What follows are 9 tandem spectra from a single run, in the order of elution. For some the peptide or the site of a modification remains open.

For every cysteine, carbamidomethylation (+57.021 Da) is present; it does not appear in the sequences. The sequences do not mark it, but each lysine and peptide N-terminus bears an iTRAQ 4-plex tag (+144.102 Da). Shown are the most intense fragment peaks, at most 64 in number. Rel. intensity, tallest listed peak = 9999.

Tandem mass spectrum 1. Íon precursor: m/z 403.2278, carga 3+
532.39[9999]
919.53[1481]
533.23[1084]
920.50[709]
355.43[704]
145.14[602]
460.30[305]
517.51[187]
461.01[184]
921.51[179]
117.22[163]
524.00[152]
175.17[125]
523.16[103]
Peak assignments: none
Best match: not identified

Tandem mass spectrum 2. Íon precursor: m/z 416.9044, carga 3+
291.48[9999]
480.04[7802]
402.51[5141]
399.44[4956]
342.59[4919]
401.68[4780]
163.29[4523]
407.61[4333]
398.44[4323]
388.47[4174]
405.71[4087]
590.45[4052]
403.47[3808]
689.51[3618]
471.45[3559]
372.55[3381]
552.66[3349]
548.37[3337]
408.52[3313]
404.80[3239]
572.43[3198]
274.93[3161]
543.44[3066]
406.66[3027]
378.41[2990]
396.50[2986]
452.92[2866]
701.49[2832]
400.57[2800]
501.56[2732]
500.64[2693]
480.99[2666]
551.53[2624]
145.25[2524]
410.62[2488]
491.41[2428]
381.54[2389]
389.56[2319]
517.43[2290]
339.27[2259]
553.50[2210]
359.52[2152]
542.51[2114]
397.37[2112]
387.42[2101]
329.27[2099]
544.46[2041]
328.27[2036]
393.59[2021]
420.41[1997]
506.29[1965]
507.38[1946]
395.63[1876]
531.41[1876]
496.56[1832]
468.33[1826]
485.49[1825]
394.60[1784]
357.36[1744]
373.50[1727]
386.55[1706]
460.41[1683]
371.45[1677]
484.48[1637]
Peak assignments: y1 +K 291.48, y2 +E 420.41, y3 +Q 548.37, y4^2 +E 339.27, y7^2 +NVT 496.56, b2 +LN 372.55, b3 +V 471.45, b4 +T 572.43, b5 +E 701.49, b7^2 +QE 480.04, y3-NH3 531.41
Best match: LNVTEQEK [fair]

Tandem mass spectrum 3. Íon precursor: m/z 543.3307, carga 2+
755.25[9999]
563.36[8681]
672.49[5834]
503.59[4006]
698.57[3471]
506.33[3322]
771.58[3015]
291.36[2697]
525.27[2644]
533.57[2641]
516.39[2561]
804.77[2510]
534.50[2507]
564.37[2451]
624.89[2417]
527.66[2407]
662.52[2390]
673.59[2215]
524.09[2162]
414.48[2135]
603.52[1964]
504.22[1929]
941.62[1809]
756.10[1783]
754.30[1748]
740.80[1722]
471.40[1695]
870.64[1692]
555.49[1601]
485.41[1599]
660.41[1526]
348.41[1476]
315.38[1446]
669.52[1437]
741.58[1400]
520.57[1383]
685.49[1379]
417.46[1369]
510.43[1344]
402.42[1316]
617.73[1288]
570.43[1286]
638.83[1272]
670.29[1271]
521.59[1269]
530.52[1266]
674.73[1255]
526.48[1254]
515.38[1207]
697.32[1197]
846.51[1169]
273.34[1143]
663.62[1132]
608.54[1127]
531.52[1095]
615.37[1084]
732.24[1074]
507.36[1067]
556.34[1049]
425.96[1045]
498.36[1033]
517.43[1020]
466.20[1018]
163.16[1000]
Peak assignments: y5 417.46, y6 +V 516.39, y7 +V 615.37, y8 +G 672.49, y9 +V 771.58, y10 +V 870.64, b2 +AV 315.38, b3 +V 414.48, b4 +G 471.40, b5 +V 570.43, b6 +V 669.52, y6 M+1 517.43, y8 M+1 673.59
Best match: AVVGVVAGGGR [good]
Mods: only the fixed ones
Share of listed intensity explained: 21%

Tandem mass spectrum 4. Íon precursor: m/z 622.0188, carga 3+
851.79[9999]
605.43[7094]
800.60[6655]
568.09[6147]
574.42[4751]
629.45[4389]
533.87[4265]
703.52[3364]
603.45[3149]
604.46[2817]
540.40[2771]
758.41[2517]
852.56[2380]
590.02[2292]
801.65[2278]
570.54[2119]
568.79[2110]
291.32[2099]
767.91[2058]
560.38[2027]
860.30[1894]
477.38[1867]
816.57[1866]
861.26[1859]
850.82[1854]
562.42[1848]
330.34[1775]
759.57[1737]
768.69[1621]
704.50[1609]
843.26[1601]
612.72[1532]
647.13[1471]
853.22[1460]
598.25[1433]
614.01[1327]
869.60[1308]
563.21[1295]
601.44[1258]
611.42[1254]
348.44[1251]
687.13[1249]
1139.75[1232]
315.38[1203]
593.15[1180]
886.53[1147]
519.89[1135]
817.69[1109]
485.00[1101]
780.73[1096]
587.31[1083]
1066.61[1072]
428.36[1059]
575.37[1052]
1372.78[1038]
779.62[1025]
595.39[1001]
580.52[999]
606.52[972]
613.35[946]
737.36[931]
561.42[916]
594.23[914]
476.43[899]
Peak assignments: none
Best match: no peptide assigned

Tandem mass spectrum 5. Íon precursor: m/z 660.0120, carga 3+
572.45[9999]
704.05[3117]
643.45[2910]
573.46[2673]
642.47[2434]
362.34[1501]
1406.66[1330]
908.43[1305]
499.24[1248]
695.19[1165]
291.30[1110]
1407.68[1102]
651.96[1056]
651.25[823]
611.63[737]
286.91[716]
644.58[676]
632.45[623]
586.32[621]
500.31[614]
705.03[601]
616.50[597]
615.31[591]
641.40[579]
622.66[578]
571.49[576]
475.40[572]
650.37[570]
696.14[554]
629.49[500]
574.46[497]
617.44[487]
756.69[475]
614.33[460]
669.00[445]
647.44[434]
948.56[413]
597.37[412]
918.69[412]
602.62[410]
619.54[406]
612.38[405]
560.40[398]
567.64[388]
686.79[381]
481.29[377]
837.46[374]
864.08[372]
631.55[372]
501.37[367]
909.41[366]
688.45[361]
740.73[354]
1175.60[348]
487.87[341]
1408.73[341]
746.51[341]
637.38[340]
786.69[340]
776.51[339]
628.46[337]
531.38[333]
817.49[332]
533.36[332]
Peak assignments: none
Best match: no confident match

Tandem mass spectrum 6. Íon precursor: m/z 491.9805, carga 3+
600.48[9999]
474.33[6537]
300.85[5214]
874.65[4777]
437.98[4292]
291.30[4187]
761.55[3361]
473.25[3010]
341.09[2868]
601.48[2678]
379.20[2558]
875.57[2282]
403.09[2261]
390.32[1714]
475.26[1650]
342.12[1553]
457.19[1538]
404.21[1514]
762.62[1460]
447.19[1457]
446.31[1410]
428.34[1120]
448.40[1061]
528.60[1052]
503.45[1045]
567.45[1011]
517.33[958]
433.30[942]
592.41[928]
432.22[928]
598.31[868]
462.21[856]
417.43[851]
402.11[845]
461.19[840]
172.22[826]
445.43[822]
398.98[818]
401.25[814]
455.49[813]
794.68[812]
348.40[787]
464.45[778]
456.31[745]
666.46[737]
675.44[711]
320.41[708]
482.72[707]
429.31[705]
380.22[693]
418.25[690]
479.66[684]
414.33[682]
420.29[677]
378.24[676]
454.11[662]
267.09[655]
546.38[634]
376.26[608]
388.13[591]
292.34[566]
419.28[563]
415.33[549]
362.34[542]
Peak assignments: y1 +K 291.30, y2 +V 390.32, y3 +L 503.45, y4 +P 600.48, y4^2 300.85, b3 +AVV 414.33, b5 +PS 598.31, b6 +Y 761.55, b7 +I 874.65, b7^2 437.98, b10^2 +PLV 592.41, y4 M+1 601.48, b6 M+1 762.62, b7 M+1 875.57
Best match: AVVPSYIPLVK [good]
Mods: only the fixed ones
Share of listed intensity explained: 44%

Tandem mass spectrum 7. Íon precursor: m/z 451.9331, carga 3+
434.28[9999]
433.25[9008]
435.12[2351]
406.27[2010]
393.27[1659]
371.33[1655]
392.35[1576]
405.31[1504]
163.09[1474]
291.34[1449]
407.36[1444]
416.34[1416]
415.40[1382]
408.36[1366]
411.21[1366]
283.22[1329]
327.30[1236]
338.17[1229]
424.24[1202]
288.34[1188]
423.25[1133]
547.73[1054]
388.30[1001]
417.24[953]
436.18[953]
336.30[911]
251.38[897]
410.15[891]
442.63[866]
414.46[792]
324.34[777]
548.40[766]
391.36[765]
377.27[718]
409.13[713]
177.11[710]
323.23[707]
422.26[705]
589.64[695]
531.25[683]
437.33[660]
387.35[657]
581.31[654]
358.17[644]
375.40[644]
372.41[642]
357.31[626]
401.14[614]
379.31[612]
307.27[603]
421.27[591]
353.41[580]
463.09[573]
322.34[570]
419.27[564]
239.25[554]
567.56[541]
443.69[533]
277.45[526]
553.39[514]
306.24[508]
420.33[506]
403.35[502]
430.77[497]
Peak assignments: none
Best match: unassigned

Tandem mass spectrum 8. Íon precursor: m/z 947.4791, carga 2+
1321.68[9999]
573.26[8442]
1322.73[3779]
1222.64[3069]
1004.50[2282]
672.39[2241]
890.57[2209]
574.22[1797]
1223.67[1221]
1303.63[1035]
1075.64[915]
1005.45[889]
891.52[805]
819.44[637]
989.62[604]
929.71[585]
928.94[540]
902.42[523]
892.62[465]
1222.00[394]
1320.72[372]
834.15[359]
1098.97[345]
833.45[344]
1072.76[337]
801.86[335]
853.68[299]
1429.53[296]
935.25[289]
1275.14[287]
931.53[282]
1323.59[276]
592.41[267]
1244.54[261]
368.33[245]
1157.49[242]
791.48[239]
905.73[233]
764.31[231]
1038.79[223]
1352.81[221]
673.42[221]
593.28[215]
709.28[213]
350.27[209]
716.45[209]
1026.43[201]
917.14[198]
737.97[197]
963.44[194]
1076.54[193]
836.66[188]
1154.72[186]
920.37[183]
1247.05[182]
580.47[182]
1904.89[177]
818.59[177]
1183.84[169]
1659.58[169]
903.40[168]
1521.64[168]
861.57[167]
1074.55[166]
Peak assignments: none
Best match: unknown

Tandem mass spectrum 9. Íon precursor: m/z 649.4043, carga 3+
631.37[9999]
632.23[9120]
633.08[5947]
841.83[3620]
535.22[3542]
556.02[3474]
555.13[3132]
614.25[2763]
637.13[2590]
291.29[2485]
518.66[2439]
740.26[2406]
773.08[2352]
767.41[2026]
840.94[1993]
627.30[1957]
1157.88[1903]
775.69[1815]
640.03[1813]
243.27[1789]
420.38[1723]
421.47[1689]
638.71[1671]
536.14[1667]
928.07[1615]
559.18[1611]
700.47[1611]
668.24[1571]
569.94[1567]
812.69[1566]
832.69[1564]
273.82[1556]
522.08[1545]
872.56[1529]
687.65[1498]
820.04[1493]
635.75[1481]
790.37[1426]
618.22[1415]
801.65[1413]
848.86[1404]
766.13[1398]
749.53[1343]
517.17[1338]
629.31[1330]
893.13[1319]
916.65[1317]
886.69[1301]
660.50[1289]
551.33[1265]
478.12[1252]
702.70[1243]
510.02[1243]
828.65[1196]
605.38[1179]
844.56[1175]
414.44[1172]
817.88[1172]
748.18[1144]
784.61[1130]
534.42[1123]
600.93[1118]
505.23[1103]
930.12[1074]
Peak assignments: none
Best match: none found

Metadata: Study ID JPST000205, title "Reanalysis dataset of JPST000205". Sample: Homo sapiens. Experimental condition: strain: HCT116; material: cells; health: colorectal cancer; itraq mix: metastatic clone (116, 117) vs non-metastatic parent clone (114, 115). enzyme=trypsin. Mass spectrometer: LTQ Orbitrap Velos. Fragments were measured at unit resolution, so match them within 0.5 m/z.